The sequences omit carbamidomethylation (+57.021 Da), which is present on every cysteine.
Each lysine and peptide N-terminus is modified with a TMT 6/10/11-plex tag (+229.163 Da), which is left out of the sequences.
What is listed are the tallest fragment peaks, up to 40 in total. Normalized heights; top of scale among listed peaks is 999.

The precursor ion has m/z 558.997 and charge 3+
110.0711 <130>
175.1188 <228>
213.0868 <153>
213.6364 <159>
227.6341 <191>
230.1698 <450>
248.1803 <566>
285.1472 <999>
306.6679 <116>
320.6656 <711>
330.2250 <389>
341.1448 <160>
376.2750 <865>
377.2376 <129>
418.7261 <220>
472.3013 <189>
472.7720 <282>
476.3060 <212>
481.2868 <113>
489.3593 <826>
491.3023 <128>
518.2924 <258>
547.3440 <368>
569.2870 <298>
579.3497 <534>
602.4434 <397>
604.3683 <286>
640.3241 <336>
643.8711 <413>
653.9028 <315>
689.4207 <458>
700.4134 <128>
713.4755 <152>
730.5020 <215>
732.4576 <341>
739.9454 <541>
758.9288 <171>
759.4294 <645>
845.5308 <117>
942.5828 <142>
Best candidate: LKNEVDELTR (good, 90%)
Bonds covered: 5 of 9; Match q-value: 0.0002; Protein: Putative calcium ion binding protein (CTHT_0015240, G0S1Y0); Position in protein: 680-689; Protein's organism: Chaetomium thermophilum; Measured neutral mass: 1673.969 Da; Order not fixed by the main ion series: L1-E4, V5-D6
Peaks accounted for: {"175.12": "y1", "518.29": "y4", "472.30": "b4²⁺", "579.35": "b6²⁺", "643.87": "b7²⁺", "700.41": "b8²⁺", "230.17": "cleaved tag"}

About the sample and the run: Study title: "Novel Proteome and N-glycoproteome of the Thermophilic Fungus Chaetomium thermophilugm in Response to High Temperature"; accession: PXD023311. The sample under study is from Thermochaetoides thermophila. Experimental condition: strain: CGMCC 3.17990; material: mycelium; medium: CCM medium; time: 3 days growth; temperature: 30, 50 and 55 °C mixed in one TMT set; fraction: 15. Protein digestion was performed with trypsin. Instrument = Q Exactive Plus; fragmentation = HCD.